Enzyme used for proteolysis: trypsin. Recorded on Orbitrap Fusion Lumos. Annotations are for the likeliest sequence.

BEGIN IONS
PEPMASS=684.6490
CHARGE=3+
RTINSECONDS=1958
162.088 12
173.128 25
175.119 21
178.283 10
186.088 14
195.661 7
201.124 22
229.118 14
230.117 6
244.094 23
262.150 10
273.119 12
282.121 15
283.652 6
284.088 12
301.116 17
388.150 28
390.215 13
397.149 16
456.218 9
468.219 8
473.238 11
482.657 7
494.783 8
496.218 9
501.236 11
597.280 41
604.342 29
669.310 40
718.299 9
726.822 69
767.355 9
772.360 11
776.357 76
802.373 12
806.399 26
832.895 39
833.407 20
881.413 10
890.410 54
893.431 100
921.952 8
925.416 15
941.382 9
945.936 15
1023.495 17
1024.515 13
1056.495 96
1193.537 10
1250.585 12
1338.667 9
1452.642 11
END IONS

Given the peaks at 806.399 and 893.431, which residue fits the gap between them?
The observed gap, 87.032, agrees with the residue mass of serine (S), 87.032.

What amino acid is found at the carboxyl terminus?
Arginine (R).

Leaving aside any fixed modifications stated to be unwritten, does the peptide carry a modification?
None.

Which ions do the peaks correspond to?
y1 (175.119), y2 (262.150), y3 (390.215), y5 (604.342), y7 (806.399), y8 (893.431), y9 (1056.495), y10 (1193.537), y10²⁺ (597.280), y11 (1250.585), y12²⁺ (669.310), y13 (1452.642), y13²⁺ (726.822), y14²⁺ (776.357), y15²⁺ (832.895), y16²⁺ (890.410), b3 (273.119), b4 (388.150), b5 (501.236), y13-NH3²⁺ (718.299), y14-H2O²⁺ (767.355), y16-H2O²⁺ (881.413), y17-NH3²⁺ (945.936), a5 (473.238), int. GQ (186.088), int. DL-CO (201.124), int. DL (229.118), int. QD (244.094), int. SGH (282.121), int. GQD (301.116), int. DSGH (397.149)

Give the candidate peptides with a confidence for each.
* SGQDLVDSGHYSSDTIQSR: very high, 99%

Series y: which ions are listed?
y1, y2, y3, y5, y7, y8, y9, y10, y11, y12, y13, y14, y15 and y16.

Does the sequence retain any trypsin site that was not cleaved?
The peptide contains none.

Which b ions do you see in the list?
b3, b4 and b5.